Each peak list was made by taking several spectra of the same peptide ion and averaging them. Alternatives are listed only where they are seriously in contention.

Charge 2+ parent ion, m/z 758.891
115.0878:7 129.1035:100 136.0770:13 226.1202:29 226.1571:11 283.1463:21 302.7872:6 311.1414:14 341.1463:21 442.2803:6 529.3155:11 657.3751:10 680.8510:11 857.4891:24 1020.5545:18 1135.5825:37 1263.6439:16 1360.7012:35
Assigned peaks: 129.10 is a(1); 136.08 is immonium Y; 226.12 is int(PQ); 226.16 is a(2); 341.15 is int(PQD); 442.28 is y(4); 529.32 is y(5); 657.38 is y(6); 680.85 is y(12)++; 857.49 is y(8); 1020.55 is y(9); 1135.58 is y(10); 1263.64 is y(11); 1360.70 is y(12)
Proposed peptide: [+57.0215]-VPQDYVTQSGPLR (0.99)
Molecular formula: C66H105N19O22
Monoisotopic mass: 1515.7682 Da
Explained intensity: 88%
Backbone bonds with an ion: 8 of 12
Protein's organism: Escherichia coli
Residues whose order the peaks leave open: V6-T7, G10-R13

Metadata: The sample originates from Escherichia coli. Precursors were fragmented using HCD.